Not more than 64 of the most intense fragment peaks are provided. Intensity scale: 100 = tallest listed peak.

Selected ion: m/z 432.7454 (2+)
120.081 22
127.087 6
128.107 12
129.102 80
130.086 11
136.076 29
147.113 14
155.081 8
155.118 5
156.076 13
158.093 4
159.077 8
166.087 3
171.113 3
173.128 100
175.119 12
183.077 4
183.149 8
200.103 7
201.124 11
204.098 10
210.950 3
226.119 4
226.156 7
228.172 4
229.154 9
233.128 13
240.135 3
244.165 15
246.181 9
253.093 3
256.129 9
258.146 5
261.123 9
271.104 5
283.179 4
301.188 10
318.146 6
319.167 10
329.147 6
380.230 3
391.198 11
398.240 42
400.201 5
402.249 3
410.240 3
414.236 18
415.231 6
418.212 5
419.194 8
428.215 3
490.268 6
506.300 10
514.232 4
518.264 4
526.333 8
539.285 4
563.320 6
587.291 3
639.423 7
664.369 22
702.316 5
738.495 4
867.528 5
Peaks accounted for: 147.113 y1 +K; 246.181 y2 +V; 506.300 y4 +PY; 563.320 y5 +G; 664.369 y6 +T; 201.124 b2 +SI; 129.102 y1-H2O; 130.086 y1-NH3; 228.172 y2-H2O; 229.154 y2-NH3; 380.230 y7-H2O 2+; 173.128 a2; 256.129 int TGP; 318.146 int GPY; 419.194 int TGPY; 136.076 imm. Y
Proposed peptide: SITGPYVK
P(correct): 98%
Runners-up: none
Monoisotopic mass: 863.4753 Da; Explained intensity: 47%; Bond coverage: 5 of 7; Precursor neutral mass: 863.476 Da

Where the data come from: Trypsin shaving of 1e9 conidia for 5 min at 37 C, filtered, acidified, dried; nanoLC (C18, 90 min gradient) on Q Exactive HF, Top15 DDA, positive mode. The sample: material: conidial surface peptides (trypsin shaving); medium: potato dextrose agar. Digestion: trypsin. Instrument for these spectra: Q Exactive HF.